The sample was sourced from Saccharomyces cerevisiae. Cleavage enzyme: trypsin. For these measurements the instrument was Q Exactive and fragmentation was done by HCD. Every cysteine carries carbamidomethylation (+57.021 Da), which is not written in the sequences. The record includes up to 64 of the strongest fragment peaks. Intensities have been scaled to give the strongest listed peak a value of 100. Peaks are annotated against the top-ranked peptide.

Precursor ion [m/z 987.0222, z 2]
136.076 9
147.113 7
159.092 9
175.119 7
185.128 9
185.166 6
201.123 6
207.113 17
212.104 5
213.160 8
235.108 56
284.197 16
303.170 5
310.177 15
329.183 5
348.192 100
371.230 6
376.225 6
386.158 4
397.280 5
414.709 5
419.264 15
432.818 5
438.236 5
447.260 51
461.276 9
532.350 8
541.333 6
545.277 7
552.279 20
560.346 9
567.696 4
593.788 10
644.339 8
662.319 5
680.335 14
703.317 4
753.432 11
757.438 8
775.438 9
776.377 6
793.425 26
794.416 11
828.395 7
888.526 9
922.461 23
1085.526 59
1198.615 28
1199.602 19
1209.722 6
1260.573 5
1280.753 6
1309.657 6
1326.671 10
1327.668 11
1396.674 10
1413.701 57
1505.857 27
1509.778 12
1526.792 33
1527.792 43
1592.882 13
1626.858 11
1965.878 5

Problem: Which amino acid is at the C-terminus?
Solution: The residue is lysine (K).

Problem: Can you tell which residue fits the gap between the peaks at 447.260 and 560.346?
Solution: Subtraction gives 113.086, which matches the residue mass of leucine or isoleucine (L/I) (113.084).

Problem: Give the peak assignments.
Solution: 147.113 y1 +K; 310.177 y2 +Y; 438.236 y3 +Q; 552.279 y4 +N; 680.335 y5 +Q; 793.425 y6 +L; 922.461 y7 +E; 1085.526 y8 +Y; 1198.615 y9 +L; 1326.671 y10 +Q; 1413.701 y11 +S; 1526.792 y12 +I; 235.108 b2 +AY; 348.192 b3 +L; 447.260 b4 +V; 560.346 b5 +I; 775.438 b7 +SQ; 888.526 b8 +L; 1309.657 y10-NH3; 1396.674 y11-NH3; 1509.778 y12-NH3; 207.113 a2; 419.264 a4; 532.350 a5; 185.166 internal LV-CO; 201.123 internal IS; 213.160 internal LV; 329.183 internal ISQ; 376.225 internal YLV; 136.076 imm Y; 1327.668 y10 isotope; 1527.792 y12 isotope

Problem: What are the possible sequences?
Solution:
- AYLVISQLYELQNQYK | 0.99

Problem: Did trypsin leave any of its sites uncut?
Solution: None present.

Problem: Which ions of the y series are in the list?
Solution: y1, y2, y3, y4, y5, y6, y7, y8, y9, y10, y11 and y12.

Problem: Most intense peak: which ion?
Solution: The ion b3 gives the peak at m/z 348.192; it corresponds to the first 3 residues (AYL), charge 1+.

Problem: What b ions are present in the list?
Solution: b2, b3, b4, b5, b7 and b8.